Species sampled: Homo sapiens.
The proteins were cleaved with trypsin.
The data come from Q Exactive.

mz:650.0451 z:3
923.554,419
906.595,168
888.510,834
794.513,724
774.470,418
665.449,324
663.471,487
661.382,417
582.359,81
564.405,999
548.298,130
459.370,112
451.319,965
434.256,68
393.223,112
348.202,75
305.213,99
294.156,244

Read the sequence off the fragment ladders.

Precursor m/z 650.0451 at 3+ works out to 1947.113 Da neutral mass.

y ions: C-terminus first, starting mass water plus a proton (19.018):
y1 451.319: +432.301 = K(+304.21)
y2 564.405: +113.086 = L/I
y3 663.471: +99.066 = V
y4 794.513: +131.042 = M
y5 923.554: +129.041 = E
Between the last y ion and the whole peptide (MH+): 1024.57 = a gap, left open

b series read N-terminus first; origin at a proton (1.007):
b1 434.256: +433.249 = E with the terminal +304.21
b2 548.298: +114.042 = N
b3 661.382: +113.084 = L/I
b4 774.470: +113.088 = L/I
b5 888.510: +114.040 = N

Between the cleavages of b 888.510 and y 923.554, by the precursor mass: 137.06 = H

Peptide matched to the spectrum: [TMTpro]-ENLLNHEMVLK[TMTpro], computed mass 1947.111 Da. The mass differences alone cannot distinguish L from I.

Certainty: confident, 99%
Interpreted peaks:
564.405 y(2)
451.319 y(1)
888.510 b(5)
794.513 y(4)
663.471 y(3)
923.554 y(5)
774.470 b(4)
661.382 b(3)
548.298 b(2)
305.213 cleaved tag
434.256 b(1)